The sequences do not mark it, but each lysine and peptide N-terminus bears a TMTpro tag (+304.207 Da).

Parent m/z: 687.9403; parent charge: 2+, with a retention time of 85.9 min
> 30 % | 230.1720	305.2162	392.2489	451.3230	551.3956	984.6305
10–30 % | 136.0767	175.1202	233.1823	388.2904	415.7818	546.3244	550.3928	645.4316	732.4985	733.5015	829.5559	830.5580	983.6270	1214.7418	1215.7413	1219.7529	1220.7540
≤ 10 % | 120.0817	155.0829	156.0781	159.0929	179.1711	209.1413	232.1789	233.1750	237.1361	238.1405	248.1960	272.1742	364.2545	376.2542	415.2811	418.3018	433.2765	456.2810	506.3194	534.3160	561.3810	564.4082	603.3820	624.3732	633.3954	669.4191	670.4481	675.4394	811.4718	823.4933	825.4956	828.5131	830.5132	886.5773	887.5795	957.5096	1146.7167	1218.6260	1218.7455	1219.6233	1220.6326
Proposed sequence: SPGPPALK 99%
Modifications: only the fixed ones
Formula: C51[13C]14H109N11[15N]4O16
Theoretical neutral mass: 1373.8528 Da
Matched intensity: 34%
Measured neutral mass: 1373.866 Da
Assigned peaks: 305.2162: whole tag, 364.2545: a1, 392.2489: b1, 415.2811: y5++, 451.3230: y1, 546.3244: b3, 564.4082: y2, 732.4985: y4, 811.4718: b6, 829.5559: y5, 886.5773: y6, 983.6270: y7

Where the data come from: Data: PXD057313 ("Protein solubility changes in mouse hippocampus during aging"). Organism: Mus musculus. Sample conditions: run type: fraction series; material: hippocampus; fraction: 1. Proteolytic enzyme: trypsin. How were the spectra acquired? On Orbitrap Exploris 480, using HCD.